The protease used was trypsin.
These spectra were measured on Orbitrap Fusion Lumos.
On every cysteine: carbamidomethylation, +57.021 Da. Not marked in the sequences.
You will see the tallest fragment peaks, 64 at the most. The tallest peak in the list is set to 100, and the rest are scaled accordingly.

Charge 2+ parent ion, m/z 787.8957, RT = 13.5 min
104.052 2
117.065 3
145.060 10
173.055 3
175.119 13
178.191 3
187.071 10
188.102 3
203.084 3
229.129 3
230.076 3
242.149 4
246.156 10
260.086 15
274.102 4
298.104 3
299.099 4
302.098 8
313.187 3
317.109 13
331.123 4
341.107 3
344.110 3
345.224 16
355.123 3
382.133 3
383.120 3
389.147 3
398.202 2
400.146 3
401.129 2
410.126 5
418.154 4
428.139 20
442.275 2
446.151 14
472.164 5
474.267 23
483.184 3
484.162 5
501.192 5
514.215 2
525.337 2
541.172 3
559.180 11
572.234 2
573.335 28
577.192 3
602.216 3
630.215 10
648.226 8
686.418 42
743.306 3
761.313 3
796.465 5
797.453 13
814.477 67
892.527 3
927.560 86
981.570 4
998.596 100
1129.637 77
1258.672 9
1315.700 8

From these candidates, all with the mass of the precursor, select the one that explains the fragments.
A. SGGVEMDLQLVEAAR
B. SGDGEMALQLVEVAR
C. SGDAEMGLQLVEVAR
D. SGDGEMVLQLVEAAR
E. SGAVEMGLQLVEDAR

B
b and y ions with a match: 3 for A, 19 for B, 14 for C, 11 for D and 3 for E.

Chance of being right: 99%
Marked peaks: y1 at 175.119, y2 at 246.156, y3 at 345.224, y4 at 474.267, y5 at 573.335, y6 at 686.418, y7 at 814.477, y8 at 927.560, y9 at 998.596, y10 at 1129.637, y11 at 1258.672, y12 at 1315.700, b2 at 145.060, b3 at 260.086, b4 at 317.109, b5 at 446.151, b6 at 577.192, b7 at 648.226, b8 at 761.313, y2-NH3 at 229.129, y7-H2O at 796.465, y7-NH3 at 797.453, y9-NH3 at 981.570, b4-H2O at 299.099, b5-H2O at 428.139, b6-H2O at 559.180, b7-H2O at 630.215, b8-H2O at 743.306, a2 at 117.065, a5 at 418.154, internal GD at 173.055, internal GE at 187.071, internal MA at 203.084, internal GDG at 230.076, internal LQ at 242.149, internal DGE at 302.098, internal ALQ at 313.187, internal GEMA at 389.147, imm(M) at 104.052